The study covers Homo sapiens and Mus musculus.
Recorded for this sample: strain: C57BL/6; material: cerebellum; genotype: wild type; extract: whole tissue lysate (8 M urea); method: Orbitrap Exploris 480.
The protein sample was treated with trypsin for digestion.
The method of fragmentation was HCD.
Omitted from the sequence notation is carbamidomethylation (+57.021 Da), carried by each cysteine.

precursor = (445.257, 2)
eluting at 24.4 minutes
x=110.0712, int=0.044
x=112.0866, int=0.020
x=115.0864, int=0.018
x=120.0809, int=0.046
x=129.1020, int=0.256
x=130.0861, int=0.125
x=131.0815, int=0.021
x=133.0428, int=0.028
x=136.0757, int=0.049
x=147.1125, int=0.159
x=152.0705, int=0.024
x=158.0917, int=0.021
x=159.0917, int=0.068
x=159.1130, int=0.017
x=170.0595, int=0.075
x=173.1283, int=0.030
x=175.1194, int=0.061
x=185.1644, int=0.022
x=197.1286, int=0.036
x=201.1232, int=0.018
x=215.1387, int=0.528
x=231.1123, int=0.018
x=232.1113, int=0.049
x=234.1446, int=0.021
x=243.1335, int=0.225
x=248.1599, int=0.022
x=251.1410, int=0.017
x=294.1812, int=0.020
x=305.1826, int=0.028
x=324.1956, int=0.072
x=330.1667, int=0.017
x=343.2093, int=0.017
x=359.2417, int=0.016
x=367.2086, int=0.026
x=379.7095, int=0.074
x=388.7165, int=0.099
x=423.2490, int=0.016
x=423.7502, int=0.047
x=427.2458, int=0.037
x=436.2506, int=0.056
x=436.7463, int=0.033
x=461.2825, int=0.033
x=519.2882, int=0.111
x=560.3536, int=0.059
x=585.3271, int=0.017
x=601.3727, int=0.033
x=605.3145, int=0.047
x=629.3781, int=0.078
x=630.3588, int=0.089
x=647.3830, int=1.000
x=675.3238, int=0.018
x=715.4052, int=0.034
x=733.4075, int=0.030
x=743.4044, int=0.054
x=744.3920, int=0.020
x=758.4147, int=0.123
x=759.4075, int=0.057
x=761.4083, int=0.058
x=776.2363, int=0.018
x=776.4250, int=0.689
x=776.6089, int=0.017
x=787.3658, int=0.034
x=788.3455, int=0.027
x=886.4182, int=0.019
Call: LESVRGTK [high, 99%]
Modifications: none
Elemental formula: C37H68N12O13
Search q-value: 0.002
Precursor neutral mass: 888.499 Da
Order not fixed by the main ion series: none
Peak annotations:
imm. R-17: 112.0866
y1-18: 129.1020
y1-17: 130.0861
y1: 147.1125
a2: 215.1387
b2: 243.1335
y2: 248.1599
y3: 305.1826
y6^2+: 324.1956
b3: 330.1667
int SVR: 343.2093
y7-18^2+: 379.7095
y7^2+: 388.7165
p-18^2+: 436.2506
p-17^2+: 436.7463
y4: 461.2825
y5: 560.3536
y6-18: 629.3781
y6-17: 630.3588
y6: 647.3830
a7: 715.4052
b7: 743.4044
y7-18: 758.4147
y7: 776.4250